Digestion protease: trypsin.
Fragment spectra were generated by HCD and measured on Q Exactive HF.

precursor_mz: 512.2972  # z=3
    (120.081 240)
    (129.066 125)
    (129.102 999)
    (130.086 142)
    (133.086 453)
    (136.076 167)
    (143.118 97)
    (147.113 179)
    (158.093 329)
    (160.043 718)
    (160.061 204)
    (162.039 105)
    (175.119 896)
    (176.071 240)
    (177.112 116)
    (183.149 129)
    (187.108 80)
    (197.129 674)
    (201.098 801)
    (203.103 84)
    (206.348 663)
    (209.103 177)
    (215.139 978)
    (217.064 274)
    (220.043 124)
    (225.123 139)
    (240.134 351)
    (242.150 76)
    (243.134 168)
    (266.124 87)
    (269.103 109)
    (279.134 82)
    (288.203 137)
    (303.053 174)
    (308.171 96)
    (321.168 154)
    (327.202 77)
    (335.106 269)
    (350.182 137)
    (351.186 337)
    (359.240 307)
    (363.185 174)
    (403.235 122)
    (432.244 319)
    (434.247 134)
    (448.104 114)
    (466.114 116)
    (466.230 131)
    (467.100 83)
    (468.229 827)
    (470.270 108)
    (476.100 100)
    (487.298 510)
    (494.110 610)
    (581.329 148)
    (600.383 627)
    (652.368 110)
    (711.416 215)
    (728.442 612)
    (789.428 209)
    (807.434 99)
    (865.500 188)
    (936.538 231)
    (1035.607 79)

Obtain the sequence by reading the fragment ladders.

With m/z 512.2972 and charge 3+, the precursor has a neutral mass of 1533.870 Da.

y series, C-terminal end first, starting from the mass of water plus a proton (19.018):
y1 175.119: +156.101 = R
y2 288.203: +113.084 = L/I
y3 359.240: +71.037 = A
y4 487.298: +128.058 = Q
y5 600.383: +113.085 = L/I
y6 728.442: +128.059 = Q
y7 865.500: +137.058 = H
y8 936.538: +71.038 = A
y9 1035.607: +99.069 = V
Step from the last y ion to MH+: 499.27 = residues not identified by this step

From the N-terminus, the b series, with one proton (1.007) as its origin:
b2 243.134: +242.127 = a mass that would fit E + L/I, or K + N
b? 807.434: +564.300 = residues not identified by this step

Given the precursor mass, the b ion at 243.134 and the y ion at 1035.607 break bonds that are 257.14 apart: a mass that would fit E + K, or R + T

What the steps support is <gap 242.127><gap 257.14>VAHQLQALR; they leave the rest open. Mass does not tell L from I, so L stands for either.

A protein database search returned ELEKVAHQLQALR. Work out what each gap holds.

242.127 Da is EL, whose residues add up to 242.127.
257.14 Da is EK, whose residues add up to 257.138.
Its calculated mass is 1533.863 Da, and the precursor gives 1533.870.

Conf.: secure
Peaks accounted for:
y1-17	158.093
y1	175.119
a2	215.139
b2-18	225.123
b2	243.134
y2	288.203
internal VAH	308.171
y3	359.240
y4-17	470.270
y4	487.298
b5-18	581.329
y5	600.383
b6-18	652.368
y6-17	711.416
y6	728.442
b7-18	789.428
b7	807.434
y7	865.500
y8	936.538
y9	1035.607